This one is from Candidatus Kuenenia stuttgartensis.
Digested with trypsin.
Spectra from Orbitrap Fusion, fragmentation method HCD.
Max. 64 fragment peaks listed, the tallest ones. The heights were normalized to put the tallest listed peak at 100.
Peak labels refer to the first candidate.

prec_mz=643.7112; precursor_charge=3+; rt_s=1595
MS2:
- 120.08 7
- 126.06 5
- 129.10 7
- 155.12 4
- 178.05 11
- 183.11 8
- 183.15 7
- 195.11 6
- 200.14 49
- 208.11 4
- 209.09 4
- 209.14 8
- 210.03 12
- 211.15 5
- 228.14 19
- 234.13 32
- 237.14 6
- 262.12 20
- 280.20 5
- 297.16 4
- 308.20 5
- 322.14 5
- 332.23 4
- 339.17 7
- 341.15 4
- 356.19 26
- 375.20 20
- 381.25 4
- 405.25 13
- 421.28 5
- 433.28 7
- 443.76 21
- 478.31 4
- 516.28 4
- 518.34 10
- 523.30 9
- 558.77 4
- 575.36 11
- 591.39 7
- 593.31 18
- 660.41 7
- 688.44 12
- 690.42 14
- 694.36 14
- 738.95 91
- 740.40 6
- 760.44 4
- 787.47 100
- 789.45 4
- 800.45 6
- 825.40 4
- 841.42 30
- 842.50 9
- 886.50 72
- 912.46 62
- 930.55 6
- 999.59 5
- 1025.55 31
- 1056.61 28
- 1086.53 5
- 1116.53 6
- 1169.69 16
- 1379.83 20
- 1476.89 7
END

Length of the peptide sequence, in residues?
Residue count: 18.

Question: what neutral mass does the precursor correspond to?
The neutral mass is 1928.112 Da, from (m/z − 1.00728) × 3.

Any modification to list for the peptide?
None.

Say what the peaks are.
332.23 y3 +GKK, 433.28 y4 +T, 660.41 y6 +NI, 789.45 y7 +E, 886.50 y8 +P, 443.76 y8^2, 999.59 y9 +I, 1056.61 y10 +G, 1169.69 y11 +I, 1379.83 y13 +PI, 690.42 y13^2, 1476.89 y14 +P, 738.95 y14^2, 787.47 y15^2 +P, 228.14 b2 +NL, 356.19 b3 +Q, 760.44 b7, 930.55 b9 +IG, 129.10 y1-H2O, 842.50 y16-H2O^2, 339.17 b3-NH3, 200.14 a2, 183.15 PI-CO internal, 195.11 PP internal, 211.15 PI internal, 308.20 PPI internal, 341.15 PEN internal, 381.25 PIIG internal, 405.25 PPPI internal, 421.28 PPII internal, 478.31 PPIIG internal, 518.34 PPPII internal, 575.36 PPPIIG internal, 591.39 PPIIGI internal

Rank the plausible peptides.
NLQPPPIIGIPENITGKK
Conf.: secure, 99%

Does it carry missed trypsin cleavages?
Yes, 1; the enzyme did not cut after K17.

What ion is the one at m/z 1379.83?
The ion y13 accounts for m/z 1379.83: the last 13 residues (PIIGIPENITGKK), charge 1+.